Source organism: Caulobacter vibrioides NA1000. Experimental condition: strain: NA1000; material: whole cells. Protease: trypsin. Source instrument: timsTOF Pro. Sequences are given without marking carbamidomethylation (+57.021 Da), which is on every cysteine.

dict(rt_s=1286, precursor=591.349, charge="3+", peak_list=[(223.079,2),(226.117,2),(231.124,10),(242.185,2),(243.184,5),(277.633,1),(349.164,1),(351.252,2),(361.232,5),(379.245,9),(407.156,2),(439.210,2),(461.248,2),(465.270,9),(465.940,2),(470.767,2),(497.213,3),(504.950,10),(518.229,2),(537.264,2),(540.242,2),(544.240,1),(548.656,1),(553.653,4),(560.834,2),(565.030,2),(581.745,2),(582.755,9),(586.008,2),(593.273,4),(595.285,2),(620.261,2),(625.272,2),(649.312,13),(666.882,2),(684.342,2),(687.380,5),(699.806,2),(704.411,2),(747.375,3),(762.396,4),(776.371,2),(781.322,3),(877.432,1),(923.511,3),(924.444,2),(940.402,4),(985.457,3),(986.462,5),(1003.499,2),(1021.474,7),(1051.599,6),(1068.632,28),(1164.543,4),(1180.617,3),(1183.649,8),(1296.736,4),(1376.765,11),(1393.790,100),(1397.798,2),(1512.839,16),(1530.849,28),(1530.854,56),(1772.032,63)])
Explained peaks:
ion	m/z
y7	687.380
y9 2+ +PR	470.767
y10 +K	1068.632
y11 +D	1183.649
y12 +L	1296.736
y13 +P	1393.790
y13 3+	465.270
y14 +H	1530.849
y15 3+ +K	553.653
b2 +IK	242.185
b3 +H	379.245
b6 +PLD	704.411
y9-NH3	923.511
y10-NH3	1051.599
y13-NH3	1376.765
y14-H2O	1512.839
b3-H2O	361.232
a3	351.252
prec	1772.032
Proposed peptides:
#1 IKHPLDKPRPTGVTGR - 90%
Chemical formula: C78H134N26O21
Calculated mass: 1771.0217 Da
Matched intensity: 61%
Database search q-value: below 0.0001
Protein's organism: Caulobacter vibrioides
Order not fixed by the main ion series: P8-R9, P10-R16